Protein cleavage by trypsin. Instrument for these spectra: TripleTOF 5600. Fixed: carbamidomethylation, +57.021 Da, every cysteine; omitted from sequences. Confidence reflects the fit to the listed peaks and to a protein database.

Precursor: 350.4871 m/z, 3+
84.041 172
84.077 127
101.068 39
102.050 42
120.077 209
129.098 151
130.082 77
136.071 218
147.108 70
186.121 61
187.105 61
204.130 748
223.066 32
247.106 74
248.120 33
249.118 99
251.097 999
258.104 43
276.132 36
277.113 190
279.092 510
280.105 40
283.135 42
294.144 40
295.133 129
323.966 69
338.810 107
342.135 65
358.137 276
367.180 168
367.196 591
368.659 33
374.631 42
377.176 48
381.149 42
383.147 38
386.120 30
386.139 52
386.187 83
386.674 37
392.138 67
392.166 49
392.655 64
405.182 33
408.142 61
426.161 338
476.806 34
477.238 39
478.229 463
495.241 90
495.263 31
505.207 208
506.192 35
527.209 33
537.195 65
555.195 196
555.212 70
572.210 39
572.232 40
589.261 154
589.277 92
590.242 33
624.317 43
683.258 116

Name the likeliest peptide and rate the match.
- DYFEQYGK: 95%

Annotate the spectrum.
y2-NH3 (187.105); b2 (279.092); y3 (367.196); y6-H2O++ (377.176); y6++ (386.187); b3 (426.161); y4-NH3 (478.229); y4 (495.263); a4 (527.209); b4-H2O (537.195); b4 (555.212); b5 (683.258)

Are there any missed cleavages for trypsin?
No.

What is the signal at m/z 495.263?
The peak at m/z 495.263 belongs to y4, i.e. the last 4 residues (QYGK), charge 1+.